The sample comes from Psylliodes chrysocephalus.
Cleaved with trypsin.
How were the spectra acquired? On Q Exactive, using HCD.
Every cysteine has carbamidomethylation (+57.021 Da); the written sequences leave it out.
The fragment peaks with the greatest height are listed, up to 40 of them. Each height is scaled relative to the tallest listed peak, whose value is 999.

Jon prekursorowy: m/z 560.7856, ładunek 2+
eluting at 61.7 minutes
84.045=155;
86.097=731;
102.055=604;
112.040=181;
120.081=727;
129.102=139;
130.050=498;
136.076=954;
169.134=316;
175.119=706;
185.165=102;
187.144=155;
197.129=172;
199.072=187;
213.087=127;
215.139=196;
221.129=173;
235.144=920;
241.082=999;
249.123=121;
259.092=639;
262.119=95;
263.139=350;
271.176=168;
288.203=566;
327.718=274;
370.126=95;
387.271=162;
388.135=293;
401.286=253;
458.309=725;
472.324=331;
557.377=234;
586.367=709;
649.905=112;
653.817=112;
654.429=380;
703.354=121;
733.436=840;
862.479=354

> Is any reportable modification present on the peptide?
Yes. On the peptide: acetylation on the N-terminus.

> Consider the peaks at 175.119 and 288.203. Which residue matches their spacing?
Difference 113.084, in line with leucine or isoleucine (L/I) (residue mass 113.084).

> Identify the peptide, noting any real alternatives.
- [Acetyl]-SEEFNAIIR, probability 99%

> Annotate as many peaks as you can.
ion	m/z
imm E-H2O	84.045
imm L/I	86.097
a1	102.055
imm F	120.081
b1	130.050
y1	175.119
b2-H2O	241.082
b2	259.092
internal FN	262.119
y2-NH3	271.176
y2	288.203
b3-H2O	370.126
b3	388.135
y3	401.286
y4	472.324
y5	586.367
y6	733.436
y7	862.479

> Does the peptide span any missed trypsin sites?
Zero.